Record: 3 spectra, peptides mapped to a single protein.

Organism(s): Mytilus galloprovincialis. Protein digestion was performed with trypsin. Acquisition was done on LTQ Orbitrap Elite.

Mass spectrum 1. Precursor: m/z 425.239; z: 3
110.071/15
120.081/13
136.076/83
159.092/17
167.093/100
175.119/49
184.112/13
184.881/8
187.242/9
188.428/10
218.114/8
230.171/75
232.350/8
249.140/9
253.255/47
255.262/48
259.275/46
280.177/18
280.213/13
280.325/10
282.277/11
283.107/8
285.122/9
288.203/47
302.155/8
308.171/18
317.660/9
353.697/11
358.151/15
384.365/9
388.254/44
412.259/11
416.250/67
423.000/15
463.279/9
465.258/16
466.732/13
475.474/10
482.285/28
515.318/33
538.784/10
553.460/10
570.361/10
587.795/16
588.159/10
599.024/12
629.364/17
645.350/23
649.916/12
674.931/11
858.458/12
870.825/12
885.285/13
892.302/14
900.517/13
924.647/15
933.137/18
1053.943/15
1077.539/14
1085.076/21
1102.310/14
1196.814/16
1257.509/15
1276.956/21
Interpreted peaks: 175.119: y1 +R; 288.203: y2 +L; 482.285: y3 +H(+57.02); 645.350: y4 +Y; 858.458: y6 +VN; 416.250: b1 +(+229.16)-W; 515.318: b2 +V; 629.364: b3 +N; 465.258: y3-NH3; 388.254: a1; 110.071: immonium H; 136.076: immonium Y; 159.092: immonium W; 230.171: tag ion
Suggested sequence: (+229.16)-WVNYH(+57.02)LR 0.90

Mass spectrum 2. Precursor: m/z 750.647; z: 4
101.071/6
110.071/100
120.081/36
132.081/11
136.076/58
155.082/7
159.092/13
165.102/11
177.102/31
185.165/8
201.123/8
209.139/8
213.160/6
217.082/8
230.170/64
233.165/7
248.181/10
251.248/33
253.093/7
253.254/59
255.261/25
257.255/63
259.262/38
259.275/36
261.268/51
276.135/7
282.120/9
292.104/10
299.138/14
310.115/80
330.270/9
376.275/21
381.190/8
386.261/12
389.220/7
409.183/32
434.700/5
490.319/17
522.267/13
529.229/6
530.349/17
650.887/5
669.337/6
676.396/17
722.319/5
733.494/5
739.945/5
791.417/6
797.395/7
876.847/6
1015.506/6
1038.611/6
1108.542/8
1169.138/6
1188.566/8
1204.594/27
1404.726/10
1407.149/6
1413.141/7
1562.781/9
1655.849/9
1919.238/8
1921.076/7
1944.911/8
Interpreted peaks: 376.275: y1 +K(+229.16); 490.319: y2 +N; 676.396: y3 +W; 791.417: y4 +D; 1204.594: y8; 310.115: b3 +DGH; 409.183: b4 +V; 522.267: b5 +I; 669.337: b6 +F; 797.395: b7 +Q; 1188.566: b10 +LYD; 292.104: b3-H2O; 282.120: a3; 381.190: a4; 389.220: internal IFQ; 101.071: immonium Q; 110.071: immonium H; 120.081: immonium F; 136.076: immonium Y; 159.092: immonium W; 230.170: tag ion
Suggested sequence: DGHVIFQLYDHIK(+229.16)PGC(+57.02)VDWNK(+229.16) 0.99

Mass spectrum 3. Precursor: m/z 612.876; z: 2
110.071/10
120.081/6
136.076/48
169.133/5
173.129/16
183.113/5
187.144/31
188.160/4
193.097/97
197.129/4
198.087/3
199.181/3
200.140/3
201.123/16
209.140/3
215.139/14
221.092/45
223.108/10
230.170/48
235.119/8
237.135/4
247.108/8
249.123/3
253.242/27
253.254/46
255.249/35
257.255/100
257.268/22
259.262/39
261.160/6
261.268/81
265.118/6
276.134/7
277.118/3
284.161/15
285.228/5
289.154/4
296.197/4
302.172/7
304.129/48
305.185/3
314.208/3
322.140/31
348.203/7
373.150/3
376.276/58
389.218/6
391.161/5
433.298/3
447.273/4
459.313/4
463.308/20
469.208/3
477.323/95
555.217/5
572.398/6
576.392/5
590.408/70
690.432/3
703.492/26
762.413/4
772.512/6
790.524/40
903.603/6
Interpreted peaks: 376.276: y1 +K(+229.16); 477.323: y2 +T; 590.408: y3 +L; 703.492: y4 +L; 790.524: y5 +S; 903.603: y6 +L; 221.092: b2 +GY; 322.140: b3 +T; 459.313: y2-H2O; 572.398: y3-H2O; 772.512: y5-H2O; 304.129: b3-H2O; 193.097: a2; 173.129: internal LS-CO; 183.113: internal LS-H2O; 187.144: internal TL-CO; 197.129: internal TL-H2O; 201.123: internal LS; 215.139: internal TL; 247.108: internal YT-H2O; 265.118: internal YT; 284.161: internal TLS-H2O; 296.197: internal LSL-H2O; 302.172: internal TLS; 314.208: internal LSL; 136.076: immonium Y; 230.170: tag ion
Suggested sequence: GYTLSLLTK(+229.16) 0.99

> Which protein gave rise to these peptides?
Plastin-3 (MGAL_10B016256, A0A8B6C763).

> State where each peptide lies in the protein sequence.
WVNYHLR (274-280), DGHVIFQLYDHIKPGCVDWNK (414-434), GYTLSLLTK (492-500).

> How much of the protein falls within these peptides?
6% coverage, from 37 of 623 residues.